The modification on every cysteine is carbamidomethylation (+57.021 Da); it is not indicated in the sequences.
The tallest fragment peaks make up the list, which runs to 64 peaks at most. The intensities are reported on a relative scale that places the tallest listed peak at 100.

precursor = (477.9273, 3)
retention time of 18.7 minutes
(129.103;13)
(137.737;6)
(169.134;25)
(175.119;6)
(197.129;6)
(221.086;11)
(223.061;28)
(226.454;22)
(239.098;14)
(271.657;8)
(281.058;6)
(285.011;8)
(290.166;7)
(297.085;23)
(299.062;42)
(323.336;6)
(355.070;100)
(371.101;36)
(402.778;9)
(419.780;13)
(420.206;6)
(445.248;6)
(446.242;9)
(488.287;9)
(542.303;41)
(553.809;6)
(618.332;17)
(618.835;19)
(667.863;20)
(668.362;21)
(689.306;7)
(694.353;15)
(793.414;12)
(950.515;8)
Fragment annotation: y1 +R = 175.119 | y4 +AAQ = 445.248 | y5 +P = 542.303 | y5^2+ = 271.657 | y9 = 950.515 | y10^2+ +R = 553.809 | y11^2+ +E = 618.332 | y12^2+ +V = 667.863 | b2 +PV = 197.129 | b5^2+ +ERP = 290.166 | a2 = 169.134 | y11^2+ iso1 = 618.835 | y12^2+ iso1 = 668.362
Candidate: PVERPPVDPAAQR
ID confidence: secure
PTMs: none | Chemical formula: C62H102N20O19 | Calculated mass: 1430.7630 Da | Share of listed intensity explained: 32% | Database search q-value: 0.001 | Measured neutral mass: 1430.760 Da | Order not fixed by the main ion series: P6-D8, A10-Q12

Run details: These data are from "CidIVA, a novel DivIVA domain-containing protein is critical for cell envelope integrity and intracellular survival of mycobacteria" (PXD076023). Proteins were proteolysed with trypsin. Which instrument and fragmentation? orbitrap and HCD.